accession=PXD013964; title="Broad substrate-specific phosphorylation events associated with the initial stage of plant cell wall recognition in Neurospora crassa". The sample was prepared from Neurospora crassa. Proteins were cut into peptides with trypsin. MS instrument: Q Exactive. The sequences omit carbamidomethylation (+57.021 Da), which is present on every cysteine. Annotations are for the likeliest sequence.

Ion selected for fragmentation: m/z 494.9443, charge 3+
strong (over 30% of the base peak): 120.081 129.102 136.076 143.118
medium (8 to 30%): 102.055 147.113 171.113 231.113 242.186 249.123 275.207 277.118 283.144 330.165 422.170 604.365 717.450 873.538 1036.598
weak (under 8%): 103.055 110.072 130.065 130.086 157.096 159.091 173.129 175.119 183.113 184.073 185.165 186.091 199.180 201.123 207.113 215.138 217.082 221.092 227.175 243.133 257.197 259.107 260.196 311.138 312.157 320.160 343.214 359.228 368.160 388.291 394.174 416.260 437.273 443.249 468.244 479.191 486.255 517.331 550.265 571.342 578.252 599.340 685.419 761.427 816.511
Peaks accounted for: 147.113 [y1+]; 275.207 [y2+]; 388.291 [y3+]; 517.331 [y4+]; 604.365 [y5+]; 717.450 [y6+]; 359.228 [y6++]; 816.511 [y7+]; 873.538 [y8+]; 437.273 [y8++]; 1036.598 [y9+]; 171.113 [b2+]; 129.102 [y1-H2O+]; 130.086 [y1-NH3+]; 257.197 [y2-H2O+]; 143.118 [a2+]; 157.096 [GV internal]; 173.129 [LS-CO internal]; 183.113 [LS-H2O internal]; 201.123 [LS internal]; 215.138 [LE-CO internal]; 217.082 [SE internal]; 221.092 [YG internal]; 242.186 [LK internal]; 243.133 [LE internal]; 249.123 [EF-CO internal]; 259.107 [EF-H2O internal]; 277.118 [EF internal]; 283.144 [FY-CO internal]; 311.138 [FY internal]; 312.157 [LSE-H2O internal]; 320.160 [YGV internal]; 330.165 [LSE internal]; 368.160 [FYG internal]; 443.249 [LSEL internal]; 102.055 [imm E]; 120.081 [imm F]; 136.076 [imm Y]
Best candidate: GLEFYGVLSELKK
Match probability: 0.99
Mods: none | Chemical formula: C70H111N15O20 | Theoretical neutral mass: 1481.8130 Da | Mass error: -1.3 ppm | Matched intensity: 86% | Source protein: Elongation factor 3 (NCU09903, Q7S0E4) | Residues: 55-67 | Measured neutral mass: 1481.811 Da | Order not fixed by the main ion series: G1-L2, E3-F4